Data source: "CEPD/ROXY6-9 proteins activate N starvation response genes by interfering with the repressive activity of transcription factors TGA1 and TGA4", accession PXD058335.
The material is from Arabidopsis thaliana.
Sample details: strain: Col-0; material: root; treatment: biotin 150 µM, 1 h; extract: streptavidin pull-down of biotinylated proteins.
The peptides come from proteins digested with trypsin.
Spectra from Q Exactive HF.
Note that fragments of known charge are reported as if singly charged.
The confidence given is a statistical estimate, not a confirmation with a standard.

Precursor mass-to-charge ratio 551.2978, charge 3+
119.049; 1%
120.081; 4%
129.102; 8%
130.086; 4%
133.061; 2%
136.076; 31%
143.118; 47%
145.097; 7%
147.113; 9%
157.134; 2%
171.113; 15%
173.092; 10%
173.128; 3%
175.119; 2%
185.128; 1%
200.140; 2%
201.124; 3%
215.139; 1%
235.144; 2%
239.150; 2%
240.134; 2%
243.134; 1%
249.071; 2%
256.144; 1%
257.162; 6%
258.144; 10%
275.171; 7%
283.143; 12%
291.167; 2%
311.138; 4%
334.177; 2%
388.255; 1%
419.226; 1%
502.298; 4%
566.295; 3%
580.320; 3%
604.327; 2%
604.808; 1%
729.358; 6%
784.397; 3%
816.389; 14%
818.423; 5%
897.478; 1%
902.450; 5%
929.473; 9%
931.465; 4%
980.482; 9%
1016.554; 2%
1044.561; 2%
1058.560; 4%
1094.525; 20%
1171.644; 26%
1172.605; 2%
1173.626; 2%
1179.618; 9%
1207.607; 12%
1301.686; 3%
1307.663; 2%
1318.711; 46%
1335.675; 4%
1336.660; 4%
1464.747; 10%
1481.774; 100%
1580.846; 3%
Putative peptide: AVYFIRPTSDNIQK
Confidence in the match: near certain
PTMs: none | Elemental formula: C75H118N20O22 | Share of listed intensity explained: 69% | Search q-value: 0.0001
Matched peaks:
119.049; 1% <?>
120.081; 4% <imm(F)>
129.102; 8% <y1-H2O>
130.086; 4% <y1-NH3>
133.061; 2% <?>
136.076; 31% <imm(Y)>
143.118; 47% <a2>
145.097; 7% <?>
147.113; 9% <y1>
157.134; 2% <?>
171.113; 15% <b2>
173.092; 10% <?>
173.128; 3% <?>
175.119; 2% <?>
185.128; 1% <?>
200.140; 2% <?>
201.124; 3% <?>
215.139; 1% <?>
235.144; 2% <?>
239.150; 2% <?>
240.134; 2% <?>
243.134; 1% <?>
249.071; 2% <?>
256.144; 1% <?>
257.162; 6% <y2-H2O>
258.144; 10% <y2-NH3>
275.171; 7% <y2>
283.143; 12% <internal YF-CO>
291.167; 2% <?>
311.138; 4% <internal YF>
334.177; 2% <b3>
388.255; 1% <y3>
419.226; 1% <?>
502.298; 4% <y4>
566.295; 3% <?>
580.320; 3% <internal YFIR>
604.327; 2% <?>
604.808; 1% <?>
729.358; 6% <?>
784.397; 3% <?>
816.389; 14% <?>
818.423; 5% <?>
897.478; 1% <?>
902.450; 5% <y8>
929.473; 9% <?>
931.465; 4% <?>
980.482; 9% <?>
1016.554; 2% <?>
1044.561; 2% <?>
1058.560; 4% <y9>
1094.525; 20% <?>
1171.644; 26% <y10>
1172.605; 2% <?>
1173.626; 2% <?>
1179.618; 9% <?>
1207.607; 12% <?>
1301.686; 3% <y11-NH3>
1307.663; 2% <?>
1318.711; 46% <y11>
1335.675; 4% <?>
1336.660; 4% <?>
1464.747; 10% <y12-NH3>
1481.774; 100% <y12>
1580.846; 3% <y13>